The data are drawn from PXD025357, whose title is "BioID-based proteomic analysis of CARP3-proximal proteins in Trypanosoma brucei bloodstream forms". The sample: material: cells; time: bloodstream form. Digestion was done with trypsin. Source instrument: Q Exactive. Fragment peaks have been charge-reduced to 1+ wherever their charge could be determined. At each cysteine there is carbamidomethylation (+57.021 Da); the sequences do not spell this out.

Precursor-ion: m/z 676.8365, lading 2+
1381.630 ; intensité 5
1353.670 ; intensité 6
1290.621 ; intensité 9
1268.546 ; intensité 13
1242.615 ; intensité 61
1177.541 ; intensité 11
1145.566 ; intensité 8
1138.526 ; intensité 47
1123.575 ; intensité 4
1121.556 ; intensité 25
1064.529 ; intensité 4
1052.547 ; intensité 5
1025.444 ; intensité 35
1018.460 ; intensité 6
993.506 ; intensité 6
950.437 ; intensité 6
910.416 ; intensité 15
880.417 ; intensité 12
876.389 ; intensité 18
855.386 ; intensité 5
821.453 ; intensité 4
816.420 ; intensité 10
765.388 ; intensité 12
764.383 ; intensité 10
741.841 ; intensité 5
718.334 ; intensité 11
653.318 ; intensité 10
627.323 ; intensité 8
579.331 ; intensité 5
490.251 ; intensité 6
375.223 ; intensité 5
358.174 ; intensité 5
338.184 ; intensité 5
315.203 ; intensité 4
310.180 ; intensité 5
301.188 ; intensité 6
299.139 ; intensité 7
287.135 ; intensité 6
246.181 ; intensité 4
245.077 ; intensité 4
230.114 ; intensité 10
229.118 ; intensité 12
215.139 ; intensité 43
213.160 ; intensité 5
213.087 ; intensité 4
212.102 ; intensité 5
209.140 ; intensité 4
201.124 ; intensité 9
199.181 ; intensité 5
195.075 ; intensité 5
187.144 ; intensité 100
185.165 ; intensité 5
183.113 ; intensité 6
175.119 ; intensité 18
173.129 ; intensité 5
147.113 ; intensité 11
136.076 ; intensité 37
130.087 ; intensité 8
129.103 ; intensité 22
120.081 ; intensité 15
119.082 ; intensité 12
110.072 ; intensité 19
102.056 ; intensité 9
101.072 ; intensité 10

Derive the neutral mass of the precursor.
Applying (m/z − 1.00728) × 2 yields 1351.658 Da.

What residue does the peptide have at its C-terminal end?
It is lysine (K).

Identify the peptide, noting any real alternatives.
1. TLLDEQYDEVK	0.90

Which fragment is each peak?
y1 at 147.113, y2 at 246.181, y3 at 375.223, y4 at 490.251, y5 at 653.318, y7 at 910.416, y8 at 1025.444, y9 at 1138.526, b2 at 215.139, y1-H2O at 129.103, y1-NH3 at 130.087, a2 at 187.144, imm Q at 101.072, imm E at 102.056, imm Y at 136.076